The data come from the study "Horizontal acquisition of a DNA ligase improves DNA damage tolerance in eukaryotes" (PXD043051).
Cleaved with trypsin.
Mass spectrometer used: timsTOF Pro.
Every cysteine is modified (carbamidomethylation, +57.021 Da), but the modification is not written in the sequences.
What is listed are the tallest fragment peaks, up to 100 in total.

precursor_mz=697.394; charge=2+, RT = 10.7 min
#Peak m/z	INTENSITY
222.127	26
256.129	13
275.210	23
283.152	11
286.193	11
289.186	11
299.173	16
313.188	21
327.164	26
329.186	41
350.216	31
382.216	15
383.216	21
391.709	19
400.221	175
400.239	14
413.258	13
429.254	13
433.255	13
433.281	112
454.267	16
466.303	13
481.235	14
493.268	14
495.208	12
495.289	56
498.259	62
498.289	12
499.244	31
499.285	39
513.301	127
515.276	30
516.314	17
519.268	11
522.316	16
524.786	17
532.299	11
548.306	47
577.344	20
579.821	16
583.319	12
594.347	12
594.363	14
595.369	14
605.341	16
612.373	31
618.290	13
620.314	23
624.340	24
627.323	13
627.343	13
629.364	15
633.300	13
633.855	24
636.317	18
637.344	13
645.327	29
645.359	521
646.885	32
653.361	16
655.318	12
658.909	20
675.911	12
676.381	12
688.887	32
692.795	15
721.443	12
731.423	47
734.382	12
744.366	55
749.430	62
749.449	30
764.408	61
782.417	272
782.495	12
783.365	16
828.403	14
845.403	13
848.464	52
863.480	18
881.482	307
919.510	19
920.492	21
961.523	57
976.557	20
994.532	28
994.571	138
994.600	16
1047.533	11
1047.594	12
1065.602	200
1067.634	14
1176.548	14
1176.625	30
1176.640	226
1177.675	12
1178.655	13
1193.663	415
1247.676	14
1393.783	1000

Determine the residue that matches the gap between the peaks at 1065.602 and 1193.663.
The difference is 128.061, which corresponds to glutamine (Q), residue mass 128.059.

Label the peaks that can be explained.
  275.21 y2 +KK
  433.28 y4 +TG
  548.31 y5 +D
  645.36 y6 +P
  782.42 y7 +H
  391.71 y7 2+
  881.48 y8 +V
  994.57 y9 +I
  1065.60 y10 +A
  1193.66 y11 +Q
  329.19 b3 +TVQ
  400.22 b4 +A
  513.30 b5 +I
  612.37 b6 +V
  749.43 b7 +H
  961.52 b9 +PD
  1247.68 b12 +TGK
  624.34 b12 2+
  627.34 y6-H2O
  764.41 y7-H2O
  863.48 y8-H2O
  976.56 y9-H2O
  1047.59 y10-H2O
  524.79 y10-NH3 2+
  1176.64 y11-NH3
  382.22 b4-H2O
  495.29 b5-H2O
  594.36 b6-H2O
  731.42 b7-H2O
  688.89 precursor-NH3 2+
  1393.78 precursor
  299.17 int VQA
  313.19 int QAI

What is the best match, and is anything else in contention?
1) TVQAIVHPDTGKK (99%)